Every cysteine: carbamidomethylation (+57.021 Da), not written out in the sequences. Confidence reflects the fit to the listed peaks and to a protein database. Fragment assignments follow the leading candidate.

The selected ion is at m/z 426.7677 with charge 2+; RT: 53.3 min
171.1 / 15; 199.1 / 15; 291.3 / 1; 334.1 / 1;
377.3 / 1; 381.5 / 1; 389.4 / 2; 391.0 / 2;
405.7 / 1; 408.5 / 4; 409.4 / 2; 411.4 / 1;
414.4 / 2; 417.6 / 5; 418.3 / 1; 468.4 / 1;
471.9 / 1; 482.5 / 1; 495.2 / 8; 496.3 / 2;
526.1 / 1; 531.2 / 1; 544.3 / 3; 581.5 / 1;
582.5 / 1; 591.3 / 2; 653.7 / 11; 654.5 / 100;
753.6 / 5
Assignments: 654.5 = y6, 753.6 = y7 +V, 199.1 = b2 +VV, 171.1 = a2
First choice: VVGDLTIK[Label:13C(6)15N(2)] (low)
Precursor neutral mass: 851.521 Da

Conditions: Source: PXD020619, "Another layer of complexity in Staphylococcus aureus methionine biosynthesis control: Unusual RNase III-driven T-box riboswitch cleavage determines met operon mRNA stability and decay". The sample derives from Staphylococcus aureus subsp. aureus str. Newman. Protease for the digest: trypsin. Fragment ions were generated by CID. MS2 resolution: low (0.5 m/z tolerance).